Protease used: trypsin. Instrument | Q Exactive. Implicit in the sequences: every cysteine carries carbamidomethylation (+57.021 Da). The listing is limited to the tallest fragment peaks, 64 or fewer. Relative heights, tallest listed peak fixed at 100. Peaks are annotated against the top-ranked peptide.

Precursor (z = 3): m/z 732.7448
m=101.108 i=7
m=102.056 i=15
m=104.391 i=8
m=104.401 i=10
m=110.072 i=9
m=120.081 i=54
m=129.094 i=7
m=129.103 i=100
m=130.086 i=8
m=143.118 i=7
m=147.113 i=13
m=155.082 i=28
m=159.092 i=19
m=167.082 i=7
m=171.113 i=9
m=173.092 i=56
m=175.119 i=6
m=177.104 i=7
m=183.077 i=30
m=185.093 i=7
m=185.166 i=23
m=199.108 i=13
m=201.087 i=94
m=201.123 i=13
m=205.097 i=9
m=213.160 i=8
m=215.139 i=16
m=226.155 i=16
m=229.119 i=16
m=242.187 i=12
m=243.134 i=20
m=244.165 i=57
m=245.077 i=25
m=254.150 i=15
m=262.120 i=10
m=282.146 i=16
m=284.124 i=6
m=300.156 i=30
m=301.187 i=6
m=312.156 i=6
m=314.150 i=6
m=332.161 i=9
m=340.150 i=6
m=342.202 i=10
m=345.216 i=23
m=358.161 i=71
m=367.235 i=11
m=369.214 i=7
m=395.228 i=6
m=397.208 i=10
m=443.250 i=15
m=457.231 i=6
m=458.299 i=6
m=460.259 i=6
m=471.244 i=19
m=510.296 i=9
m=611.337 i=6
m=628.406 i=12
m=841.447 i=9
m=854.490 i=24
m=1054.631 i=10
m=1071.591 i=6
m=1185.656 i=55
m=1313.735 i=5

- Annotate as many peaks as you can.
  {"y1 +K": 147.113, "y2 +P": 244.165, "y3 +T": 345.216, "y4 +I": 458.299, "y6 +GL": 628.406, "y11": 1185.656, "b2 +EA": 201.087, "b3 +V": 300.156, "y1-H2O": 129.103, "y1-NH3": 130.086, "y2-H2O": 226.155, "b2-H2O": 183.077, "b3-H2O": 282.146, "b4-H2O": 395.228, "a1": 102.056, "a2": 173.092, "int(AV-CO)": 143.118, "int(PS-H2O)": 167.082, "int(AV)": 171.113, "int(PS)": 185.093, "int(VI-CO)": 185.166, "int(TP)": 199.108, "int(DI-CO)": 201.123, "int(VI)": 213.160, "int(IT)": 215.139, "int(DI)": 229.119, "int(IK)": 242.187, "int(IE)": 243.134, "int(ED)": 245.077, "int(PEG)": 284.124, "int(PSF-H2O)": 314.150, "int(PSF)": 332.161, "int(IED-H2O)": 340.150, "int(VIE)": 342.202, "int(IED)": 358.161, "int(PEGL)": 397.208, "int(VIED)": 457.231, "int(KPSF)": 460.259, "int(IEDI)": 471.244, "int(PEGLI)": 510.296, "immonium K": 101.108, "immonium F": 120.081}

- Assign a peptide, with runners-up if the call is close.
  EAVIEDIIKPSFPEGLITPK
Estimated probability: 99%
Competing matches: none close

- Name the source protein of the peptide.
  S-adenosylmethionine synthase (metK, Q7WQX8), residues 205 to 224.

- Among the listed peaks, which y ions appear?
  y1, y2, y3, y4, y6 and y11.

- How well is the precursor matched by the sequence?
  The deviation from the calculated m/z of 732.7436 is +1.7 ppm.